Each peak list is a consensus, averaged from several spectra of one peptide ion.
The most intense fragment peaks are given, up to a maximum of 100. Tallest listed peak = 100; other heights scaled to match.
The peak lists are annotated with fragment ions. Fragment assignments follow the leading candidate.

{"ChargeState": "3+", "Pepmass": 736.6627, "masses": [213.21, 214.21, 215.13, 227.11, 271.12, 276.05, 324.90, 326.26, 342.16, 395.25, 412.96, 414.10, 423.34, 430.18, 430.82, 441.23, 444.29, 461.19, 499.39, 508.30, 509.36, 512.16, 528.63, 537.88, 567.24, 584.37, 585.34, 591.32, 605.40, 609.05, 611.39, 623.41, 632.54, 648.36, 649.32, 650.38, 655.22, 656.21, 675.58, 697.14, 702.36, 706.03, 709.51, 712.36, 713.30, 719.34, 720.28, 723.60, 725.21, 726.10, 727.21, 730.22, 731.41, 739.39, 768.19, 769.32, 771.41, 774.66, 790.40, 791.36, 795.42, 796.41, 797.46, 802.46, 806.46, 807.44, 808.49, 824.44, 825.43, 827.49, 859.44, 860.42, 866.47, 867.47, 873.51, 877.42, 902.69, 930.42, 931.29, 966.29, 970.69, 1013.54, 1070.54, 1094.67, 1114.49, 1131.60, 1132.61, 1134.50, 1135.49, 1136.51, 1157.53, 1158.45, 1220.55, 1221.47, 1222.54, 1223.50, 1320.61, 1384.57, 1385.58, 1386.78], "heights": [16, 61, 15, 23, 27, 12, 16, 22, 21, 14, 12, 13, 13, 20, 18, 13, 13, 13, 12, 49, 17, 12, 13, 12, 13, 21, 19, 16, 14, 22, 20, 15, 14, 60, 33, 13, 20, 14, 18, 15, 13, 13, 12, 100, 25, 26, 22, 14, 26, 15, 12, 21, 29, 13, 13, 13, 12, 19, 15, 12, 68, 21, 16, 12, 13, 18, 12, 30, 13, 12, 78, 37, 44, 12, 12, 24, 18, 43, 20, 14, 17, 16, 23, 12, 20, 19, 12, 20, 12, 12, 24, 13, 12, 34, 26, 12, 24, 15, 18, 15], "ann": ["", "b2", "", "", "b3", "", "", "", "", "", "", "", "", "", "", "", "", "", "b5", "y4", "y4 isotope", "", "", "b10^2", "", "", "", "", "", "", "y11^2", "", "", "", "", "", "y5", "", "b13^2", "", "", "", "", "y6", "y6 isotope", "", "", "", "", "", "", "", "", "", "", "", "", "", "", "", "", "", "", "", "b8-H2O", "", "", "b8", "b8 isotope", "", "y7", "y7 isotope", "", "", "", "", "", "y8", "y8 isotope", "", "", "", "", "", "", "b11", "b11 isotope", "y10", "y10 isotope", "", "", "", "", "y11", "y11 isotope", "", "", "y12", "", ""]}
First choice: NVGIDPEVYSGFAFGM(+15.99)GM(+15.99)ER
Posterior probability: 99%
Mods: oxidation on M16 and oxidation on M18 | Elemental formula: C96H142N24O32S2 | Monoisotopic mass: 2206.9663 Da | Explained intensity: 35% | Cleavages seen: 12 of 19 | Taxon: Escherichia coli

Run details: Species: Escherichia coli. Fragmentation was carried out by HCD. Expect fragment mass errors of up to 0.5 m/z.